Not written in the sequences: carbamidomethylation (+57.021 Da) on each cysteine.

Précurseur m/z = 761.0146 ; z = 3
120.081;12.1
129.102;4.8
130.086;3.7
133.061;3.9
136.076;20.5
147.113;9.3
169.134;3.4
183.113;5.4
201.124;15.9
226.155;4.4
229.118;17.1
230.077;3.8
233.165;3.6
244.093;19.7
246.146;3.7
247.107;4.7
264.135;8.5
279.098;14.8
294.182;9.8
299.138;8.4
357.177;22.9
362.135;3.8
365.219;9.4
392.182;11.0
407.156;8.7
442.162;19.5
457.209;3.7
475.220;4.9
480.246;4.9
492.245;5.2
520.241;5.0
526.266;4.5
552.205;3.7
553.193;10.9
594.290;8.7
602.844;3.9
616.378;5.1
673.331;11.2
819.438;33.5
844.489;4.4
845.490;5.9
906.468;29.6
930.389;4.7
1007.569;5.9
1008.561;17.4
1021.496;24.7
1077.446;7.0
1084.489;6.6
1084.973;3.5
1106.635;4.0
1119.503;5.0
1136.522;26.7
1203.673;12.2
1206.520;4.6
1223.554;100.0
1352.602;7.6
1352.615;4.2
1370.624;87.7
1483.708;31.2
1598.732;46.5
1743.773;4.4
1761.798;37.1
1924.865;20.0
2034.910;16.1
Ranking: {"IDQYYDLFSDDSPKNDAFK": "99%"}
Mods: none | Theoretical neutral mass: 2280.0223 Da | Error: -0.1 ppm | Explained intensity: 83% | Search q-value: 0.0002 | From protein: Alpha-2-macroglobulin receptor-associated protein (LOC113496681, A0A7E5VTW7) | Residues whose order the peaks leave open: I1-D2, P13-K14
Interpreted peaks:
ion	m/z
y_11	1223.554
y_12	1370.624
y_14	1598.732
y_15	1761.798
y_7	819.438
y_13	1483.708
y_8	906.468
y_10	1136.522
y_9	1021.496
b_3	357.177
immonium Y	136.076
y_16	1924.865
internal-DQ	244.093
internal-YYD	442.162
b_2	229.118
y_17-18	2034.910
a_2	201.124
internal-YD	279.098
immonium F	120.081
internal-PKNDAF	673.331
internal-YDL	392.182
y_2	294.182
y_3	365.219
y_1	147.113
y_5	594.290
internal-DQY	407.156
y_3^2	183.113
a_4	492.245
y_10-17	1119.503
b_4	520.241
y_4	480.246
y_1-18	129.102
y_11-17	1206.520
internal-PKNDA	526.266
internal-PK	226.155
y_15-18	1743.773
y_12-18	1352.615
internal-ND	230.077
y_1-17	130.086

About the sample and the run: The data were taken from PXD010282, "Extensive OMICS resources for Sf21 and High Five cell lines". The study covers Spodoptera frugiperda and Trichoplusia ni. Sample conditions: strain: High Five; material: cells; extract: tryptic peptides, high pH reversed-phase prefractionated; method: MaxQuant Andromeda peak list, HCD FTMS. The proteins underwent trypsin digestion. Processing: isotope clusters collapsed and converted to charge 1; other peaks left as measured.